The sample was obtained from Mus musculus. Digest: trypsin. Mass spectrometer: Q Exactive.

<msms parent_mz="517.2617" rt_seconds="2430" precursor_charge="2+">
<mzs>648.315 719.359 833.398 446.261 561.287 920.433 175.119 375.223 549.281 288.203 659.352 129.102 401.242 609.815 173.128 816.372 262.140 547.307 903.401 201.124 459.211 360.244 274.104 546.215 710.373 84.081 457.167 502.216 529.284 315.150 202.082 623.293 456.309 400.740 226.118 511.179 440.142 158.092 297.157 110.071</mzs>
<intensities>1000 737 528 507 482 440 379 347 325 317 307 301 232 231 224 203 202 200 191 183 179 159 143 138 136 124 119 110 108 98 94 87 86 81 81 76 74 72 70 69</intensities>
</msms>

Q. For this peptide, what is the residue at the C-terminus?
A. Lysine, written K.

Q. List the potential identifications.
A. ISNASDALDK
Certainty: 0.99
Other candidates: nothing close

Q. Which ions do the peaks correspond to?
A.
648.315 → y6
719.359 → y7
833.398 → y8
446.261 → y4
561.287 → y5
920.433 → y9
375.223 → y3
129.102 → y1-H2O
173.128 → a2
816.372 → y8-NH3
262.140 → y2
903.401 → y9-NH3
201.124 → b2
274.104 → int. ASD
84.081 → imm K-NH3
202.082 → int. SN
297.157 → b3-H2O

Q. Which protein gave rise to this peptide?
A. Heat shock protein HSP 90-beta (Hsp90ab1, P11499), residues 44 to 53 (shared; other genes: 1).

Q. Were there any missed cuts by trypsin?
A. The peptide contains none.

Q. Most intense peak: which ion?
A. For m/z 648.315, the assignment is y6: the last 6 residues (SDALDK), charge 1+.

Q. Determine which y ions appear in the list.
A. y2, y3, y4, y5, y6, y7, y8 and y9.